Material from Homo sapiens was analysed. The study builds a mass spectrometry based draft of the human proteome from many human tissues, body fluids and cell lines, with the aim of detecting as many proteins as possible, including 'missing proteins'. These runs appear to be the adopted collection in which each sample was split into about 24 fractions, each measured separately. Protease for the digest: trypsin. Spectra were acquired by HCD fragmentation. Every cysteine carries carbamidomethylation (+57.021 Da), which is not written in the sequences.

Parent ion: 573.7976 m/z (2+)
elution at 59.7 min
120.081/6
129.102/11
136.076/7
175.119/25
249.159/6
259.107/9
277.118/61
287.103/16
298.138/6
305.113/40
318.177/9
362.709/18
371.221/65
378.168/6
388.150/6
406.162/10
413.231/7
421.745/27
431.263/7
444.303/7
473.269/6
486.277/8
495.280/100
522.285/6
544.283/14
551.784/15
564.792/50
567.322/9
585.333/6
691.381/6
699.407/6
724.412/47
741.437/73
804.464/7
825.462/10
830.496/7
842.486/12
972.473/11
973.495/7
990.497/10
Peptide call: [Acetyl]-DFTPAELRR (0.99)
Mass error: -2.0 ppm; Backbone bonds with an ion: 5 of 8; Protein: Membrane-associated progesterone receptor component 1 (PGRMC1, O00264); Protein positions: 72-80
Annotated peaks:
120.081/6 (immonium F)
129.102/11 (unknown)
136.076/7 (unknown)
175.119/25 (y_1)
249.159/6 (unknown)
259.107/9 (unknown)
277.118/61 (a_2)
287.103/16 (b_2-H2O)
298.138/6 (int PAE)
305.113/40 (b_2)
318.177/9 (unknown)
362.709/18 (y_6-NH3^2)
371.221/65 (y_6^2)
378.168/6 (a_3)
388.150/6 (b_3-H2O)
406.162/10 (b_3)
413.231/7 (y_7-NH3^2)
421.745/27 (y_7^2)
431.263/7 (unknown)
444.303/7 (y_3)
473.269/6 (unknown)
486.277/8 (y_8-H2O^2)
495.280/100 (y_8^2)
522.285/6 (unknown)
544.283/14 (unknown)
551.784/15 (unknown)
564.792/50 (prec-H2O^2)
567.322/9 (int PAELR)
585.333/6 (unknown)
691.381/6 (unknown)
699.407/6 (unknown)
724.412/47 (y_6-NH3)
741.437/73 (y_6)
804.464/7 (unknown)
825.462/10 (y_7-NH3)
830.496/7 (unknown)
842.486/12 (y_7)
972.473/11 (b_8)
973.495/7 (unknown)
990.497/10 (unknown)